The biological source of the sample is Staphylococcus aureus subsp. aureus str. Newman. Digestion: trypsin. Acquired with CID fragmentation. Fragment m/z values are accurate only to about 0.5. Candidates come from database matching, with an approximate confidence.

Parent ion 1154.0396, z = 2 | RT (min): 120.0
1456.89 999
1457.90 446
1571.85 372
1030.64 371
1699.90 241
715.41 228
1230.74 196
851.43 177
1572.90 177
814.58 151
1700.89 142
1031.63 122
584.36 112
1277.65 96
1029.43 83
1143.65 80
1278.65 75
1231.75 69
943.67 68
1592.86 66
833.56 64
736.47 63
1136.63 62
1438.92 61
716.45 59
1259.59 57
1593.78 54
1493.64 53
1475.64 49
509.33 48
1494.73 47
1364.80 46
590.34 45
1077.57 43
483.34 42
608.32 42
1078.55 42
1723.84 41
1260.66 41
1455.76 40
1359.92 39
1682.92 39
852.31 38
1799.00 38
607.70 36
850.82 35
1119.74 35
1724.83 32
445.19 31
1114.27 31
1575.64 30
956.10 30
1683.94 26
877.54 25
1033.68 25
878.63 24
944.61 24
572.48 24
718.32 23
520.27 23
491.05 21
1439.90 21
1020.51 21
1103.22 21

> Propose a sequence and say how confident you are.
#1 YSEEVQDPESLSEVMTNAIR(+10.01), 99%

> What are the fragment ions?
{"483.34": "y4", "584.36": "y5", "715.41": "y6", "814.58": "y7", "943.67": "y8", "1030.64": "y9", "1143.65": "y10", "572.48": "y10^2", "1230.74": "y11", "1359.92": "y12", "1456.89": "y13", "1571.85": "y14", "1699.90": "y15", "1799.00": "y16", "1029.43": "y18^2", "509.33": "b4", "608.32": "b5", "736.47": "b6", "851.43": "b7", "1077.57": "b9", "1277.65": "b11", "1364.80": "b12", "1493.64": "b13", "1592.86": "b14", "1723.84": "b15", "1438.92": "y13-H2O", "1682.92": "y15-NH3", "590.34": "b5-H2O", "718.32": "b6-H2O", "833.56": "b7-H2O", "1259.59": "b11-H2O", "1475.64": "b13-H2O", "1136.63": "a10", "716.45": "y6 isotope", "852.31": "b7 isotope", "944.61": "y8 isotope", "1031.63": "y9 isotope", "1231.75": "y11 isotope", "1278.65": "b11 isotope", "1457.90": "y13 isotope", "1494.73": "b13 isotope", "1572.90": "y14 isotope", "1593.78": "b14 isotope", "1683.94": "y15-NH3 isotope", "1700.89": "y15 isotope", "1724.83": "b15 isotope"}

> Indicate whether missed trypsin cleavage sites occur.
Zero.